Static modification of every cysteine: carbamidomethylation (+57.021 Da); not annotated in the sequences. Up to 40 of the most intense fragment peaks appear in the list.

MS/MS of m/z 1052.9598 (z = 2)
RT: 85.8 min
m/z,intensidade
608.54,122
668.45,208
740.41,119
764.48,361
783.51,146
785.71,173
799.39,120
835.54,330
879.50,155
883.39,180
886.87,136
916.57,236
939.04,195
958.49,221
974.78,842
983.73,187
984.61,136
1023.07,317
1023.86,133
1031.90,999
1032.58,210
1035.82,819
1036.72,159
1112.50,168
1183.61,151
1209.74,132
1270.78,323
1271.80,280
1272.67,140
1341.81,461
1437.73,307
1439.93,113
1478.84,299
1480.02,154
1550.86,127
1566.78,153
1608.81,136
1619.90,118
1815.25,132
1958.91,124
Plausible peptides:
  (+43.01)-DAYSFHASAESLDETYQK, favoured, 80%
Interpreted peaks:
y5 668.45
b6 764.48
y6 783.51
b7 835.54
y7-17 879.50
y8 983.73
y8 isotope 984.61
y10 1183.61
b11 1209.74
y11 1270.78
y11 isotope 1271.80
y12 1341.81
b13 1437.73
y13 1478.84
y13 isotope 1480.02
b14 1566.78
y14-17 1608.81
b17 1958.91

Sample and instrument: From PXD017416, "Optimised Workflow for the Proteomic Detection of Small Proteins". Taxonomy: Bacillus subtilis subsp. subtilis str. 168. Experimental condition: strain: 168 trp+; material: cells; extract: Lys-C digest; method: LTQ Orbitrap Elite, CID. Fragmentation used: CID. Fragment masses are of low resolution, good to about 0.5 m/z.